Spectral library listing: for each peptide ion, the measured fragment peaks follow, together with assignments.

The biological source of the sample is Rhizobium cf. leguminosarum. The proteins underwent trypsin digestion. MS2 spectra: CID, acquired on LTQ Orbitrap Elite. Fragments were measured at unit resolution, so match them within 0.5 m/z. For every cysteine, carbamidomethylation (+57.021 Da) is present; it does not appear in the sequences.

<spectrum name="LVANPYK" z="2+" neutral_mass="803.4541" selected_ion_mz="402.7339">
<mz>174.83 184.97 185.87 212.86 213.93 232.90 283.88 370.56 385.00 393.12 393.49 394.20 407.03 521.10 522.11 544.17 592.11 593.10 658.17 691.34 692.20</mz>
<i>16 292 28 318 26 13 27 19 17 15 15 12 37 47 12 16 999 261 14 56 19</i>
<label>"" "a2+" "" "b2+" "" "" "b3+" "" "" "" "" "" "y3+" "y4+" "y4+ isotope" "" "y5+" "y5+ isotope" "b6+" "y6+" "y6+ isotope"</label>
</spectrum>
Certainty: very strong

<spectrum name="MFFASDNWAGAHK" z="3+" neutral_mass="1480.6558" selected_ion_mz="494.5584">
<mz>205.83 250.93 251.92 278.98 379.05 380.04 381.01 412.09 426.10 442.24 450.75 459.44 477.25 477.68 478.41 483.10 484.11 485.08 485.86 528.60 529.29 584.74 593.33 593.68 594.25 602.24 602.66 603.17 603.67 648.09 663.13 675.82 676.22 676.66 759.49 760.29 761.29 854.52 855.40 856.50</mz>
<i>25 206 15 107 64 19 11 14 21 45 20 16 25 11 49 37 12 15 18 127 42 11 27 22 14 999 584 123 22 12 16 305 242 93 16 16 32 31 35 13</i>
<label>"" "a2+" "" "b2+" "" "" "" "" "b3+" "" "" "" "" "" "" "y5+" "y5+ isotope" "" "" "y10++" "" "" "y11-H2O++" "" "" "y11++" "" "" "" "" "" "y12++" "" "" "" "" "" "" "" ""</label>
</spectrum>
Certainty: very strong

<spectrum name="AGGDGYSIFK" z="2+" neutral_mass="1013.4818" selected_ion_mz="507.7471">
<mz>185.84 294.01 294.94 300.92 339.87 407.09 434.72 443.60 454.94 458.07 463.09 472.14 472.50 475.03 490.07 493.03 494.16 495.17 498.65 499.01 521.01 552.18 657.20 658.20 703.10 710.70 714.21 715.20 721.17 780.28 829.32 830.30 850.28 868.28 869.21 869.50 886.33 887.28 943.34 944.36</mz>
<i>68 444 57 310 68 72 167 151 85 54 94 212 111 69 67 88 526 123 999 470 135 55 252 73 126 64 811 271 106 89 230 115 80 175 89 55 557 210 255 155</i>
<label>"b3+" "y2+" "" "b4+" "b5-H2O+" "y3+" "" "y8++" "" "" "y9-H2O++" "y9++" "" "" "" "a6+" "y4+" "y4+ isotope" "precursor-H2O++" "" "b6+" "" "y5+" "y5+ isotope" "b8-H2O+" "" "y6+" "y6+ isotope" "b8+" "" "y7+" "y7+ isotope" "b9-H2O+" "b9+" "b9+ isotope" "" "y8+" "y8+ isotope" "y9+" "y9+ isotope"</label>
</spectrum>
Certainty: very strong

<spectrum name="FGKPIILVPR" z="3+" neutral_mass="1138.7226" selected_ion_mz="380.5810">
<mz>119.77 184.96 185.92 198.95 212.98 242.51 257.92 272.02 272.99 294.07 299.08 314.59 328.59 329.00 362.13 363.16 364.11 366.11 369.52 371.15 372.08 385.19 385.52 401.18 420.67 434.82 456.25 468.12 484.22 485.21 496.76 512.75 514.08 543.27 544.15 656.37 657.35 755.37 769.50 770.54</mz>
<i>41 56 47 39 69 199 99 609 59 37 121 814 553 183 54 69 43 39 85 871 115 73 63 49 89 280 48 42 999 244 66 40 46 263 80 529 201 50 133 68</i>
<label>"" "" "" "" "" "y4++" "" "y2+" "" "" "y5++" "" "b6++" "" "" "" "" "" "" "y3+" "y3+ isotope" "b7++" "" "" "" "b8++" "" "" "y4+" "y4+ isotope" "y9++" "" "" "b5+" "b5+ isotope" "b6+" "b6+ isotope" "" "b7+" "b7+ isotope"</label>
</spectrum>
Certainty: very strong